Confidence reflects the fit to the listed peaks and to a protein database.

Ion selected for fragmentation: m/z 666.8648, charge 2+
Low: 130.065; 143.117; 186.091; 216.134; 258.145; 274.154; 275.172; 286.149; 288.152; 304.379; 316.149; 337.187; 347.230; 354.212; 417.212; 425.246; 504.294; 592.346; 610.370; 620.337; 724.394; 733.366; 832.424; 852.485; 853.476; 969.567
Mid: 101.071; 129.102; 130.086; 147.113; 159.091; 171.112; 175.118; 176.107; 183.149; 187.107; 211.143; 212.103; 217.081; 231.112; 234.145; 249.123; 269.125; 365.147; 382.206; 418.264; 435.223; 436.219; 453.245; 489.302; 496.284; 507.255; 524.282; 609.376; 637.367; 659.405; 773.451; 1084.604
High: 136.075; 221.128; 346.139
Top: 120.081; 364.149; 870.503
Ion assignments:
129.102  y(1)-H2O
130.086  y(1)-NH3
136.075  Y immonium
147.113  y(1)
216.134  y(2)-H2O
234.145  y(2)
269.125  int PNG
347.230  y(3)
382.206  int IPNG
418.264  y(4)
453.245  int PNGLA
489.302  y(5)
524.282  int PNGLAA
659.405  y(7)
773.451  y(8)
852.485  y(9)-H2O
853.476  y(9)-NH3
870.503  y(9)
Peptide call: YADIPNGLAALSK
Match confidence: uncertain
Competing matches: YADIPNGLAAISK (uncertain)
Measured neutral mass: 1331.715 Da

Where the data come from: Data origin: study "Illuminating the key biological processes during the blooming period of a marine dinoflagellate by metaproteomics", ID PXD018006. The sample comes from Prorocentrum donghaiense. The sample: material: cells (field phytoplankton); setting: coastal sea, dinoflagellate bloom area; extract: tryptic peptides, high-pH reversed-phase fraction. Protease for the digest: trypsin. MS/MS on Q Exactive HF, fragmentation by HCD.